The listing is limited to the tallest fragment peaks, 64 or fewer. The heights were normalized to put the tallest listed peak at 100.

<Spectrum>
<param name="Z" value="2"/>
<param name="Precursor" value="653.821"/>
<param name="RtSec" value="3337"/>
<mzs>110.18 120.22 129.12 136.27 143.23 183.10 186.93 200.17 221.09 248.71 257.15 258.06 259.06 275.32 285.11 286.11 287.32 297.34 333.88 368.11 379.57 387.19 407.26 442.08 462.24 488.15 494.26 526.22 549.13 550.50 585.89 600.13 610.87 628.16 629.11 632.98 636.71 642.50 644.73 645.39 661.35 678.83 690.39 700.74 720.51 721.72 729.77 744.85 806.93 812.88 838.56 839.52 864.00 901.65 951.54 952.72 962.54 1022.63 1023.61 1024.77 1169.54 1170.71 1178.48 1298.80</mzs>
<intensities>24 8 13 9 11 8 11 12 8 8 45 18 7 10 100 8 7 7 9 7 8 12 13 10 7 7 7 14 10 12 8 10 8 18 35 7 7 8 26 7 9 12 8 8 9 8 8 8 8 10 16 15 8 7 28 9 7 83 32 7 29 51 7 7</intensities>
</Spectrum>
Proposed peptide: HFALC[+57.0215]EGFGIR
Confidence: 0.99
PTMs: carbamidomethylation on C5 | Chemical formula: C59H87N17O15S | Intensity explained: 47% | Bonds covered: 7 of 10 | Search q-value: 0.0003
Peak identities:
120.22	imm. F
257.15	a2
275.32	y5^2+
285.11	b2
549.13	y5
629.11	b5
644.73	precursor-H2O^2+
661.35	y6-NH3
838.56	y7
951.54	y8
952.72	y8 M+1
962.54	b8
1022.63	y9
1023.61	y9 M+1
1169.54	y10

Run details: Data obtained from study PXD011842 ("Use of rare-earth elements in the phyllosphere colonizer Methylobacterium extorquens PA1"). The sample derives from Methylorubrum extorquens PA1. Recorded for this sample: strain: PA1; material: bacterial cells. Proteolytic enzyme: trypsin. Note that the data were acquired on Orbitrap Fusion with HCD fragmentation. Fragment masses are of low resolution, good to about 0.5 m/z.